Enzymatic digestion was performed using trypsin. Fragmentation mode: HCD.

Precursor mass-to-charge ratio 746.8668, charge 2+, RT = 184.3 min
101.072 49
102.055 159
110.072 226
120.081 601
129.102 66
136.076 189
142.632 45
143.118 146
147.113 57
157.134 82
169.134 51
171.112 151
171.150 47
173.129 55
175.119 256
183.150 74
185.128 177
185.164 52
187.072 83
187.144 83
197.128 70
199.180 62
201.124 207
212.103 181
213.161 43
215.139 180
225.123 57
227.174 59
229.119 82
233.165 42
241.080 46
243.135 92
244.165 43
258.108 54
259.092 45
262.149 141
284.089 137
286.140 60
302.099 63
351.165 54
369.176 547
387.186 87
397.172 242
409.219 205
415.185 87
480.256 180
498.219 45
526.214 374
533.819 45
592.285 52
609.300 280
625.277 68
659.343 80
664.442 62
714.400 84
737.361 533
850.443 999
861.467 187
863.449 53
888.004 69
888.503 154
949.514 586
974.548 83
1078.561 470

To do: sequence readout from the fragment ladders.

Precursor: m/z 746.8668; charge: 2+; neutral mass: 1491.719 Da.

With water plus a proton (19.018) as the starting point, the y ladder from the C-terminus reads:
y1 175.119: +156.101 = R
y2 262.149: +87.030 = S
y3 409.219: +147.070 = F
y4 480.256: +71.037 = A
y5 609.300: +129.044 = E
y6 737.361: +128.061 = Q
y7 850.443: +113.082 = L/I
y8 949.514: +99.071 = V
y9 1078.561: +129.047 = E
From the final y ion to the whole peptide (MH+): 414.17 = an open gap

b series from the N-terminal end, starting value H+ (1.007):
b? 302.099: +301.092 = possibly D + W
b? 415.185: +113.086 = L/I

What the steps support is [301.092]LEVLQEAFSR; they leave the rest open. Each L may be isoleucine.

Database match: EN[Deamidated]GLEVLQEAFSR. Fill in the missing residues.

301.092 Da is EN[Deamidated]G, whose residues add up to 301.091.
The peptide's calculated mass is 1491.721 Da.

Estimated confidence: confident
Assigned peaks:
* 101.072 = immonium Q
* 102.055 = a1+
* 120.081 = immonium F
* 143.118 = int. GL-CO
* 171.112 = int. GL
* 175.119 = y1+
* 185.164 = int. VL-CO
* 201.124 = int. EV-CO
* 213.161 = int. VL
* 215.139 = int. LE-CO
* 225.123 = int. LE-H2O
* 229.119 = int. EV
* 243.135 = int. LE
* 258.108 = int. QE
* 262.149 = y2+
* 284.089 = b3-H2O+
* 286.140 = int. N[Deamidated]GL
* 302.099 = b3+
* 387.186 = a4+
* 397.172 = b4-H2O+
* 409.219 = y3+
* 415.185 = b4+
* 480.256 = y4+
* 526.214 = b5-H2O+
* 609.300 = y5+
* 625.277 = b6-H2O+
* 737.361 = y6+
* 850.443 = y7+
* 949.514 = y8+
* 1078.561 = y9+